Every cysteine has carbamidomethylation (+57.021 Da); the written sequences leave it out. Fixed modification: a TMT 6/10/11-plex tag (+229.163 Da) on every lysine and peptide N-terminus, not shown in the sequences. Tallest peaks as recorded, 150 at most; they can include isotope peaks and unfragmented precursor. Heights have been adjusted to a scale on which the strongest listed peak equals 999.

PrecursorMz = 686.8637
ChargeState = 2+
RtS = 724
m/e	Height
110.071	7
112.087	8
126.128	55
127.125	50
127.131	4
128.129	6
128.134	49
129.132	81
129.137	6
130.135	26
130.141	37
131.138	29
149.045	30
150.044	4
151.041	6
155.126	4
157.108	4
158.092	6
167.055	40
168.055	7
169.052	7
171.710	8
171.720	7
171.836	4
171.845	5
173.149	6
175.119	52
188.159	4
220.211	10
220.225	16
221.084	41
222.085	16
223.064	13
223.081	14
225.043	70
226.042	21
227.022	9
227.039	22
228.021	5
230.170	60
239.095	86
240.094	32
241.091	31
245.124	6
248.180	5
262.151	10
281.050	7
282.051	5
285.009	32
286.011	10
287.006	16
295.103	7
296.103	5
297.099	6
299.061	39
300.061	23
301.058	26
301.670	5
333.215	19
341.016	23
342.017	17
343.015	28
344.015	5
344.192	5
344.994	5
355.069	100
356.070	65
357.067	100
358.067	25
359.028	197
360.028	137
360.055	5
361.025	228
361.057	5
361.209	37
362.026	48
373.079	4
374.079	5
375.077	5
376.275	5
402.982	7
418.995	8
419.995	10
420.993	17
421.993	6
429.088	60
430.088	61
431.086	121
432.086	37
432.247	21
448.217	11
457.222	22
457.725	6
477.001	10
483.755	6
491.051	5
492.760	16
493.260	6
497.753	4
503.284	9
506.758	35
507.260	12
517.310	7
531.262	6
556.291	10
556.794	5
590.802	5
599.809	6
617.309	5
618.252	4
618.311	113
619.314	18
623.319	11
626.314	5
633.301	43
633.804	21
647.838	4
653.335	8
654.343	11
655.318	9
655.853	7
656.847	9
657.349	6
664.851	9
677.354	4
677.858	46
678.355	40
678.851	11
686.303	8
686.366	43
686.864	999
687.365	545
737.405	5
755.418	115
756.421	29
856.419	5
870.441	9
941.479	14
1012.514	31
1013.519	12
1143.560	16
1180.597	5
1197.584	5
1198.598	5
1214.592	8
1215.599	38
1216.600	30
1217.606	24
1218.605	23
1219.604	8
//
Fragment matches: 175.119 [y1] | 262.151 [y2] | 517.310 [y5] | 755.418 [y7] | 870.441 [y8] | 941.479 [y9] | 361.209 [b1] | 432.247 [b2] | 503.284 [b3] | 618.311 [b4] | 856.419 [b6] | 457.222 [b7^2] | 1012.514 [b8] | 506.758 [b8^2] | 556.291 [b9^2] | 1198.598 [b10] | 599.809 [b10^2] | 157.108 [y1-18] | 158.092 [y1-17] | 245.124 [y2-17] | 344.192 [y3-17] | 737.405 [y7-18] | 448.217 [b7-18^2] | 497.753 [b8-18^2] | 1180.597 [b10-18] | 590.802 [b10-18^2] | 333.215 [a1] | 677.858 [parent-18^2] | 686.864 [parent^2] | 110.071 [immonium H] | 112.087 [immonium R-17] | 230.170 [tag ion] | 126.128 [reporter] | 127.125 [reporter] | 127.131 [reporter] | 128.129 [reporter] | 128.134 [reporter] | 129.132 [reporter] | 129.137 [reporter] | 130.135 [reporter] | 130.141 [reporter] | 131.138 [reporter] | 457.725 [b7^2+i] | 507.260 [b8^2+i] | 556.794 [b9^2+i] | 619.314 [b4+i] | 678.355 [parent-18^2+i] | 678.851 [parent-18^2+2i] | 687.365 [parent^2+i] | 756.421 [y7+i] | 1013.519 [b8+i]
Ranked matches:
1) MAADHTGVVSR (99%)
Precursor mass error: -0.2 ppm
Bond coverage: 9 of 10
Source protein: Alkyl hydroperoxide reductase C (DQK91_12665, A0A6P1ZEE0)
Residues: 118-128

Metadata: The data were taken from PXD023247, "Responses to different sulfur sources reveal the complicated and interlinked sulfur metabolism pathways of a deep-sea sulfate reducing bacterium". The sample is from Oceanidesulfovibrio marinus. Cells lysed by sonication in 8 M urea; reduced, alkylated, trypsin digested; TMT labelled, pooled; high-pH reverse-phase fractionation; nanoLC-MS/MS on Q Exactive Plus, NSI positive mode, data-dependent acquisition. The sample: run type: fraction series; strain: CS1; material: cells. Proteins were proteolysed with trypsin. Instrument used: Q Exactive Plus. Fragmentation used: HCD.